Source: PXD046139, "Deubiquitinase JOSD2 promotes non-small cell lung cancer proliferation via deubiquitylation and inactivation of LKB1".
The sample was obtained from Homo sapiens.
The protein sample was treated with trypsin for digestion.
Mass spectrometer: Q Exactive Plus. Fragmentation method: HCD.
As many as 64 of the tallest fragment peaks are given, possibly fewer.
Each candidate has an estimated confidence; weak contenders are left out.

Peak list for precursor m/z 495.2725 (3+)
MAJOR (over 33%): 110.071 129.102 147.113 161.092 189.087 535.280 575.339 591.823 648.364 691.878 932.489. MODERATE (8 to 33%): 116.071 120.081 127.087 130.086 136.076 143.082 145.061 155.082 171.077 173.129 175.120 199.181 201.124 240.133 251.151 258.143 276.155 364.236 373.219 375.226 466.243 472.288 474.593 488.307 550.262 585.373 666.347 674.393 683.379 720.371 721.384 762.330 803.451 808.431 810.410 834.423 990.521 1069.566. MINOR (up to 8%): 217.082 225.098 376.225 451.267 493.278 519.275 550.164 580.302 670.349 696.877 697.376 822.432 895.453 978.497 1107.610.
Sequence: TSLLHEEVSLVEK
Estimated probability: 99%
Modified residues: none
Monoisotopic mass: 1482.7930 Da
Error: +1.8 ppm
Intensity explained: 64%
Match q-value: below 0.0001
Species: Homo sapiens
Order not shown by the fragments: E7-V8
Ion assignments: [(110.07, "imm(H)"), (129.10, "y1-18"), (130.09, "y1-17"), (147.11, "y1"), (161.09, "a2"), (171.08, "b2-18"), (173.13, "int. SL-28"), (189.09, "b2"), (201.12, "int. SL"), (251.15, "int. LH"), (258.14, "y2-18"), (276.16, "y2"), (364.24, "int. LLH"), (375.23, "y3"), (451.27, "int. SLLH"), (488.31, "y4"), (493.28, "int. LLHE"), (535.28, "y9^2"), (575.34, "y5"), (591.82, "y10^2"), (648.36, "y11^2"), (691.88, "y12^2"), (803.45, "y7"), (932.49, "y8"), (978.50, "b9-18")]